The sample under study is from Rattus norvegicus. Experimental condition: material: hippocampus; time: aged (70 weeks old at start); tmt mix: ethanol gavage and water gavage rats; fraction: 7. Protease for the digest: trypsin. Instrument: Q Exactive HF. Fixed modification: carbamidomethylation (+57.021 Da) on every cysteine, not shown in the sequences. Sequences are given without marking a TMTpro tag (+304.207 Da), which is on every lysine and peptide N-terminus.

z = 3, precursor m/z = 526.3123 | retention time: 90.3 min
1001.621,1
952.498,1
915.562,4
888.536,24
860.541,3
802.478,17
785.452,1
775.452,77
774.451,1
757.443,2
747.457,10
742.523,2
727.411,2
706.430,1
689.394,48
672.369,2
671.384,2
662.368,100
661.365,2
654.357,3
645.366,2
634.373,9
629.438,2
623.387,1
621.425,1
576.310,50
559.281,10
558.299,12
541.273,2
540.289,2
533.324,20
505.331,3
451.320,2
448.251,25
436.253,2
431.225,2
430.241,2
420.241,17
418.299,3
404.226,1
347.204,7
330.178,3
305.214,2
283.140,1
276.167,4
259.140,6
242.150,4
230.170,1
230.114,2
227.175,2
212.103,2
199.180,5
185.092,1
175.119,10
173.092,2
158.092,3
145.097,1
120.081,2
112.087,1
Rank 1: DLELLIQTATR, probability 99%
Modified residues: only the fixed ones; Formula: C63[13C]7H122N16[15N]2O22; Theoretical neutral mass: 1575.9157 Da; Error: -0.4 ppm; Intensity explained: 93%; Bond coverage: 10 of 10; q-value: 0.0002; Protein: Nucleobindin-1 (Nucb1, Q63083); Position in protein: 152-162; Taxon: Rattus norvegicus; Neutral mass: 1575.915 Da
Peaks accounted for: imm(R-NH3) (112.09); internal TA-CO (145.10); y1-NH3 (158.09); internal TA (173.09); y1 (175.12); internal LL-CO (199.18); internal QT-H2O (212.10); internal LL (227.18); internal QT (230.11); internal IQ (242.15); y2-NH3 (259.14); y2 (276.17); tag ion (305.21); y3-NH3 (330.18); y3 (347.20); b1 (420.24); y4-H2O (430.24); y4-NH3 (431.23); y4 (448.25); a2 (505.33); b2 (533.32); y5-H2O (558.30); y5-NH3 (559.28); y5 (576.31); a3 (634.37); b3 (662.37); y6-H2O (671.38); y6-NH3 (672.37); y6 (689.39); a4 (747.46); b4-H2O (757.44); b4 (775.45); y7-NH3 (785.45); y7 (802.48); a5 (860.54); b5 (888.54); y8 (915.56); b6 (1001.62)